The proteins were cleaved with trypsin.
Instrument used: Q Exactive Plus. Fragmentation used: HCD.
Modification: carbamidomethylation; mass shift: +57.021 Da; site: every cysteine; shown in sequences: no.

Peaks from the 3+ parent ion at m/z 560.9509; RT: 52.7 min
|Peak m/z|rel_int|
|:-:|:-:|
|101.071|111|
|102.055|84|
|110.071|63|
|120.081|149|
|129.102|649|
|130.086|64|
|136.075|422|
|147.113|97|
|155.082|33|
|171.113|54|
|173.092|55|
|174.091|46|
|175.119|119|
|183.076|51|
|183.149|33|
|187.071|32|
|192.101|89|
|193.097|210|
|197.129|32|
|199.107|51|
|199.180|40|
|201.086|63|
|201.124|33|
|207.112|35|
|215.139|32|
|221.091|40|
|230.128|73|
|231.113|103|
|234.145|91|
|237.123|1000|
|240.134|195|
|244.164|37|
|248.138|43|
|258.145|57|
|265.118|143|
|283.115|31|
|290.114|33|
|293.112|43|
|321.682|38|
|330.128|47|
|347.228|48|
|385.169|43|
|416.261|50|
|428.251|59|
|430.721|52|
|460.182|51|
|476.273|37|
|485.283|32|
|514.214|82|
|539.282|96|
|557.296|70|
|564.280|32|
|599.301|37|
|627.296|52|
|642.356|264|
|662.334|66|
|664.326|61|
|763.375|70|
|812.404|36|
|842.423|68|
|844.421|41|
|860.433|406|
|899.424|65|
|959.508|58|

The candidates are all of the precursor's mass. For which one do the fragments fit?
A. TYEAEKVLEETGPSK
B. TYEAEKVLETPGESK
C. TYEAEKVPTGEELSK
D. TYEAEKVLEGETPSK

C, i.e. TYEAEKVPTGEELSK.

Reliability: secure
Peak annotations: 102.055 immonium E, 129.102 y1-H2O, 130.086 y1-NH3, 136.075 immonium Y, 147.113 y1, 171.113 int. PT-CO, 173.092 int. EA-CO, 183.076 int. EA-H2O, 187.071 int. GE, 197.129 int. VP, 199.107 int. PT, 201.086 int. EA, 201.124 int. LS, 230.128 y4-NH3(2+), 234.145 y2, 237.123 a2, 240.134 int. EK-H2O, 258.145 int. EK, 265.118 b2, 293.112 int. YE, 330.128 int. EAE, 347.228 y3, 385.169 int. PTGE, 428.251 int. AEKV, 430.721 y8(2+), 476.273 y4, 514.214 int. PTGEE, 627.296 int. PTGEEL, 662.334 y6, 763.375 y7, 842.423 y8-H2O, 860.433 y8, 959.508 y9